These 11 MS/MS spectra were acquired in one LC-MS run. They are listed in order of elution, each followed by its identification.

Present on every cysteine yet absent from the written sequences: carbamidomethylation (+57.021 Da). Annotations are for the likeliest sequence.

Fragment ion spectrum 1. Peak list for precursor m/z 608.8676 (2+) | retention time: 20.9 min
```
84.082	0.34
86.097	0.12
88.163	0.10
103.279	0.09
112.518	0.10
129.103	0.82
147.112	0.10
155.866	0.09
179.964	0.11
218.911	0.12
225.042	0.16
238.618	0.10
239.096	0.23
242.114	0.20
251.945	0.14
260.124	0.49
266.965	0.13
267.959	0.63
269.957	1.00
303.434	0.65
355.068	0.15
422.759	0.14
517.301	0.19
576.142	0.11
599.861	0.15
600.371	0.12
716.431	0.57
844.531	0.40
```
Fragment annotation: 147.112 [y1+], 517.301 [y5+], 716.431 [y7+], 844.531 [y8+], 422.759 [y8++], 260.124 [b3+], 129.103 [y1-H2O+], 242.114 [b3-H2O+], 599.861 [precursor-H2O++], 84.082 [Imm-K-NH3], 86.097 [Imm-L/I]
Top candidate: TGTIKAKPTTAK
How sure: very likely
Modifications: none
Matched intensity: 47%
Residues the ladder does not order: T1-T3, A6-K7, P8-A11

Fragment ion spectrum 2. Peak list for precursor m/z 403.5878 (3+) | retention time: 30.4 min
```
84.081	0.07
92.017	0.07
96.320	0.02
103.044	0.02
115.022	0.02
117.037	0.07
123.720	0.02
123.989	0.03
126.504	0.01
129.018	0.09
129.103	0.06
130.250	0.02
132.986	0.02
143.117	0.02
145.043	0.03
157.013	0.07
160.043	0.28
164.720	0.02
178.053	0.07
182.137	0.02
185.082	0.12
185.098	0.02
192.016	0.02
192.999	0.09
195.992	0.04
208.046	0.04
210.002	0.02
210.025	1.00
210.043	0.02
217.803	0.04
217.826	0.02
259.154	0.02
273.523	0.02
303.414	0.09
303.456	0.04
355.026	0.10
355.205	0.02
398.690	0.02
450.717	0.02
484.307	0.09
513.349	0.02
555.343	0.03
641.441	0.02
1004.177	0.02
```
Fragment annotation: 513.349 [y4+], 641.441 [y5+], 484.307 [y8++], 555.343 [y10++], 129.103 [y1-H2O+], 143.117 [a2+], 84.081 [Imm-K-NH3]
Top candidate: VAAPTQKPLRK
How sure: very likely
Modifications: none
Matched intensity: 11%
Residues the ladder does not order: P4-Q6, P8-K11

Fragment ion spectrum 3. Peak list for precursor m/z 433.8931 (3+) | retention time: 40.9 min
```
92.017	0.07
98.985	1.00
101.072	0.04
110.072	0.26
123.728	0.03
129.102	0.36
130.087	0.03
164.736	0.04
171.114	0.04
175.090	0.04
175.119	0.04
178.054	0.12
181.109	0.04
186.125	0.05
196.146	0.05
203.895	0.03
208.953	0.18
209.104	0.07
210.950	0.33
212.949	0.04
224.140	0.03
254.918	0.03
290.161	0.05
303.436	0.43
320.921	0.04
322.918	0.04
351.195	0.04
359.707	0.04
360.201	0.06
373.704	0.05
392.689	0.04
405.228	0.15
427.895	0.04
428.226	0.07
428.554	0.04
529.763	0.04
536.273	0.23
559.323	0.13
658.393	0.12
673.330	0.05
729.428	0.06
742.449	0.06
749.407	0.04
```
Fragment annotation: 175.119 [y1+], 405.228 [y3+], 536.273 [y4+], 673.330 [y5+], 529.763 [y8++], 392.689 [y6-NH3++], 224.140 [b2-H2O+], 373.704 [b6-H2O++], 101.072 [a1+], 427.895 [precursor-H2O+++], 428.226 [precursor-NH3+++], 110.072 [Imm-H]
Top candidate: QLKEQHMVMR
How sure: near certain
Modifications: none
Matched intensity: 22%
Residues the ladder does not order: Q1-L2, K3-Q5, V8-M9

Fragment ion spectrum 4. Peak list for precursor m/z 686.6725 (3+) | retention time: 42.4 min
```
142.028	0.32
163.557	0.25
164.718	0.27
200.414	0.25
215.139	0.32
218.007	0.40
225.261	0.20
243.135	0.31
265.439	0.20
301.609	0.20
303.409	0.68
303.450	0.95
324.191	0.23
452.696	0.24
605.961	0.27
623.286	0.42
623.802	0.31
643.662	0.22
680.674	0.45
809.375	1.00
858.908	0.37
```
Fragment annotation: 623.286 [y10++], 809.375 [y13++], 858.908 [y14++], 605.961 [y15+++], 643.662 [y16+++], 243.135 [b2+], 324.191 [b3-H2O+], 623.802 [b11-H2O++], 215.139 [a2+], 680.674 [precursor-H2O+++]
Top candidate: ELVVKEDHGEQRDQYGR
How sure: very likely
Modifications: none
Matched intensity: 50%
Residues the ladder does not order: K5-D7, H8-R17

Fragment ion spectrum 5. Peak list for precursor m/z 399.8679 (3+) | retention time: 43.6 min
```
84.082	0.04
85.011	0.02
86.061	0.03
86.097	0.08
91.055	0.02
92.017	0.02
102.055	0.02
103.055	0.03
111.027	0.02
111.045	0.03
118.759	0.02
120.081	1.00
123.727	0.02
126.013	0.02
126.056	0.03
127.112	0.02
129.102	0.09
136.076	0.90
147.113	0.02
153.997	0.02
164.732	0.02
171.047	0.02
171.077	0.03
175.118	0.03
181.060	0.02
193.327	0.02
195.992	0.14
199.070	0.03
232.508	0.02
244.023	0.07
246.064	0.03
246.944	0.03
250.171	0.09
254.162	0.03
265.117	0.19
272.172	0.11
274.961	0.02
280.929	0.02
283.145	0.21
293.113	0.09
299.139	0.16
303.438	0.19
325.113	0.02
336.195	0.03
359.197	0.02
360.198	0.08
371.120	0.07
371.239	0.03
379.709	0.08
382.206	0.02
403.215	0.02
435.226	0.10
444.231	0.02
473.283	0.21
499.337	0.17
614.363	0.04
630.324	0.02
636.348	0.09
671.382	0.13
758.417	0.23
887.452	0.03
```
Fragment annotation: 147.113 [y1+], 499.337 [y4+], 250.171 [y4++], 614.363 [y5+], 671.382 [y6+], 336.195 [y6++], 758.417 [y7+], 379.709 [y7++], 887.452 [y8+], 444.231 [y8++], 129.102 [y1-H2O+], 435.226 [y8-H2O++], 283.145 [a2+], 254.162 [int PR], 265.117 [int YE-CO], 293.113 [int YE], 84.082 [Imm-K-NH3], 102.055 [Imm-E], 120.081 [Imm-F], 136.076 [Imm-Y]
Top candidate: FYESGDVPRK
How sure: near certain
Modifications: none
Matched intensity: 65%
Residues the ladder does not order: F1-Y2, V7-R9

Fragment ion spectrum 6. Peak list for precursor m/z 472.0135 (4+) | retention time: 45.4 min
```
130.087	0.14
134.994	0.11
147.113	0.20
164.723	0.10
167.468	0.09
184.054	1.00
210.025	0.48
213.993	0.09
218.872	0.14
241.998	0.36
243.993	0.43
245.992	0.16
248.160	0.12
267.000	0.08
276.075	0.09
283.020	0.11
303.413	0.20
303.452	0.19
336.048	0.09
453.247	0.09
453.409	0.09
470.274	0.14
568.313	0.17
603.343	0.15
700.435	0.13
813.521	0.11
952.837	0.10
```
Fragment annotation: 147.113 [y1+], 248.160 [y2+], 603.343 [y6+], 470.274 [b4+], 568.313 [b10++], 130.087 [y1-NH3+], 453.247 [b4-NH3+]
Top candidate: KQNVELAKSHFANVATK
How sure: very likely
Modifications: none
Matched intensity: 19%
Residues the ladder does not order: K1-V4, E5-H10, A12-A15

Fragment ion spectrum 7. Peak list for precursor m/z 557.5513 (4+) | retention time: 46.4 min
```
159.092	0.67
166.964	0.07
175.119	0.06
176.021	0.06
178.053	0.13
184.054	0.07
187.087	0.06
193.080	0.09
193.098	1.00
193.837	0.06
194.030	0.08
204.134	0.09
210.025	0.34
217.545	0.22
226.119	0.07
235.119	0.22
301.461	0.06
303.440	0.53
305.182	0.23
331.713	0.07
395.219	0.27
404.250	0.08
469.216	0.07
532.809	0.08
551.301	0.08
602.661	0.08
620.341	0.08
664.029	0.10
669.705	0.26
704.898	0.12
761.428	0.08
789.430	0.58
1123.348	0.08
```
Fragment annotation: 204.134 [y2+], 305.182 [y3+], 404.250 [y4+], 789.430 [y7+], 395.219 [y7++], 704.898 [y13++], 761.428 [y14++], 669.705 [y18+++], 551.301 [b10++], 193.098 [a2+], 235.119 [int PH], 159.092 [Imm-W]
Top candidate: GYWGNKIGKPHTVPCKVTGK
How sure: very likely
Modifications: only the fixed ones
Matched intensity: 60%
Residues the ladder does not order: G1-Y2, W3-K6, G8-P10, H11-V13, P14-K16, G19-K20

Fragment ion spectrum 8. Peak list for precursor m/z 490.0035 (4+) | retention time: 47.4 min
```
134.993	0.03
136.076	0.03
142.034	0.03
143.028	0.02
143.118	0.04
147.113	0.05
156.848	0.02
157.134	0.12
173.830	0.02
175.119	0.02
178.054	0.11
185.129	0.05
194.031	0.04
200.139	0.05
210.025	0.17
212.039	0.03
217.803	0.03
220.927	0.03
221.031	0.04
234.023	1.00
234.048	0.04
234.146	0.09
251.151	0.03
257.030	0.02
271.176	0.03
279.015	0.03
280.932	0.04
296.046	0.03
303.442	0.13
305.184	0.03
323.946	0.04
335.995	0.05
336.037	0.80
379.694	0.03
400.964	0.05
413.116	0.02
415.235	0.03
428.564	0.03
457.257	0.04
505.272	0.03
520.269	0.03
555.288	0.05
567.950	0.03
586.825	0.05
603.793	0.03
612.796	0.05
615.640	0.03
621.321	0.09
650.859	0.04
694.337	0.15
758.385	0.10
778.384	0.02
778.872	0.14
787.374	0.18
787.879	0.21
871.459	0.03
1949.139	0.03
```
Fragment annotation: 147.113 [y1+], 234.146 [y2+], 305.184 [y3+], 520.269 [y5+], 621.321 [y6+], 758.385 [y7+], 379.694 [y7++], 871.459 [y8+], 555.288 [y10++], 612.796 [y11++], 694.337 [y12++], 787.374 [y13++], 567.950 [y14+++], 185.129 [b2+], 415.235 [y4-H2O+], 603.793 [y11-H2O++], 778.384 [y13-H2O++], 778.872 [y13-NH3++], 157.134 [a2+], 271.176 [int AAK], 457.257 [int AAKW], 136.076 [Imm-Y], 787.879 [y13++ isotope]
Top candidate: LAAKWYDTHLHTSQASK
How sure: near certain
Modifications: none
Matched intensity: 34%
Residues the ladder does not order: L1-A2, T8-H9, S13-Q14

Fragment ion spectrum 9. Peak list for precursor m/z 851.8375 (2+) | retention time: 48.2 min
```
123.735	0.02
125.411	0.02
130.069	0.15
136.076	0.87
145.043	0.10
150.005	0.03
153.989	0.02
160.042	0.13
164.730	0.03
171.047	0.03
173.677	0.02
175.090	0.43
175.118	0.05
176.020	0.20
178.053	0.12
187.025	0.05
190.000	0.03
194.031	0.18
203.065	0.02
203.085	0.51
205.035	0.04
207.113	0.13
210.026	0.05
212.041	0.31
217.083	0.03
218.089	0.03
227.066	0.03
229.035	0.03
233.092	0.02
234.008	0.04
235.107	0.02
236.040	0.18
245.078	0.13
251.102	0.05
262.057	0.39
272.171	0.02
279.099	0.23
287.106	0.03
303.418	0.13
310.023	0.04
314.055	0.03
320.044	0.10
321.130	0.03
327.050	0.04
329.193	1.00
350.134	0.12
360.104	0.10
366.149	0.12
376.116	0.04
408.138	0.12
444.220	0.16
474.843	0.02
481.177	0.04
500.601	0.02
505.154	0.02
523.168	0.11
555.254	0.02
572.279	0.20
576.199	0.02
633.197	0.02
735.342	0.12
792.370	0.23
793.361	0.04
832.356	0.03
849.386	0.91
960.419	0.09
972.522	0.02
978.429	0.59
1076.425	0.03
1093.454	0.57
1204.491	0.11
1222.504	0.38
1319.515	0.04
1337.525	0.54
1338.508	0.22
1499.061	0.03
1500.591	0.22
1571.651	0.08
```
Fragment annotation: 175.118 [y1+], 272.171 [y2+], 329.193 [y3+], 444.220 [y4+], 572.279 [y5+], 735.342 [y6+], 792.370 [y7+], 849.386 [y8+], 978.429 [y9+], 1093.454 [y10+], 1222.504 [y11+], 1337.525 [y12+], 1500.591 [y13+], 203.085 [b2+], 366.149 [b3+], 481.177 [b4+], 555.254 [y5-NH3+], 832.356 [y8-NH3+], 960.419 [y9-H2O+], 1076.425 [y10-NH3+], 1204.491 [y11-H2O+], 1319.515 [y12-H2O+], 175.090 [a2+], 207.113 [int AY-CO], 217.083 [int DE-CO], 227.066 [int DE-H2O], 235.107 [int AY], 245.078 [int DE], 251.102 [int YD-CO], 279.099 [int YD], 350.134 [int AYD], 360.104 [int DED], 408.138 [int YDE], 523.168 [int YDED], 136.076 [Imm-Y]
Top candidate: MAYDEDEGGYQDGPR
How sure: near certain
Modifications: none
Matched intensity: 72%
Residues the ladder does not order: M1-A2

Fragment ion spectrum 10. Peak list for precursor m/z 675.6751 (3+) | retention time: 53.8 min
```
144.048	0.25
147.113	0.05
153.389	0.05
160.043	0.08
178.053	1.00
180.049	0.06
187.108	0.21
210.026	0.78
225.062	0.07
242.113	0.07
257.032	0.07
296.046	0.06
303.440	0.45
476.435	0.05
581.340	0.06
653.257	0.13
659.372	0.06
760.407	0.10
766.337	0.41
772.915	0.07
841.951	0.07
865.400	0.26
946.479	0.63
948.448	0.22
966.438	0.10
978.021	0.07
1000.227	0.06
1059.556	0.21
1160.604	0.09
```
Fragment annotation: 147.113 [y1+], 760.407 [y6+], 946.479 [y8+], 1059.556 [y9+], 1160.604 [y10+], 772.915 [y14++], 653.257 [b6+], 766.337 [b7+], 865.400 [b8+], 966.438 [b9+], 948.448 [b9-H2O+], 187.108 [a2+]
Top candidate: DVEHGDIVTIGECRPLSK
How sure: very likely
Modifications: only the fixed ones
Matched intensity: 43%
Residues the ladder does not order: D1-H4, G5-D6, G11-E12, C13-S17

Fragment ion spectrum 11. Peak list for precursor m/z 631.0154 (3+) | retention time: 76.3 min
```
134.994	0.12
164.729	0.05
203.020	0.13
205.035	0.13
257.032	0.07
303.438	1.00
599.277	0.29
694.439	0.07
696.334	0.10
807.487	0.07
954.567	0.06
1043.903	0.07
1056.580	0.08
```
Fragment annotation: 807.487 [y7+], 954.567 [y8+], 599.277 [b5+], 696.334 [b6+]
Top candidate: ERPTDPIQFLASYLLK
How sure: very likely
Modifications: none
Matched intensity: 23%
Residues the ladder does not order: E1-D5, I7-Q8, L10-K16

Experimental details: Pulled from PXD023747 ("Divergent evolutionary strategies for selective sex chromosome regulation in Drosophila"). Derived from Drosophila virilis. Sample conditions: treatment: FLAG pull-down of MSL2vir-FLAG; extract: anti-FLAG affinity purification, on-bead tryptic digest. Digestion enzyme: trypsin. Instrument used: Q Exactive HF. Fragmentation used: HCD.